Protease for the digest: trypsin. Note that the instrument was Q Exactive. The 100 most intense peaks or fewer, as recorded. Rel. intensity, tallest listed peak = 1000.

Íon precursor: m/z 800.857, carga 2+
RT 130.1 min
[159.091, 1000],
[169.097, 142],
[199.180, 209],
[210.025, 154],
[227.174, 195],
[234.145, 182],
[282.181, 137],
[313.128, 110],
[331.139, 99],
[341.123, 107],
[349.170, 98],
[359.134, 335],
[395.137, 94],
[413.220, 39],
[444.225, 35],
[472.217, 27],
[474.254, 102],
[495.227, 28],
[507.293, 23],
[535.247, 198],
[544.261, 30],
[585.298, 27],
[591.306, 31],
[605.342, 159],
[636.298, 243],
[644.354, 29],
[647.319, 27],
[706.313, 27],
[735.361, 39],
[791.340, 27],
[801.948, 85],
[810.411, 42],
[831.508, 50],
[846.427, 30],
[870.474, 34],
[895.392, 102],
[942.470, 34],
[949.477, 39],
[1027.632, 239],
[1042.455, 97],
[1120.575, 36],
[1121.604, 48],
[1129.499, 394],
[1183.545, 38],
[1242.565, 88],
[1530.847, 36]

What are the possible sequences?
N[Deamidated]GWISFC[Carbamidomethyl]VTWDSK, confident

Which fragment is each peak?
159.09: imm(W), 234.15: y2, 331.14: a3, 341.12: b3-H2O, 349.17: y3, 359.13: b3, 395.14: internal SFC[Carbamidomethyl], 444.23: a4, 472.22: b4, 535.25: y4, 636.30: y5, 706.31: b6, 735.36: y6, 895.39: y7, 1042.46: y8, 1129.50: y9, 1242.57: y10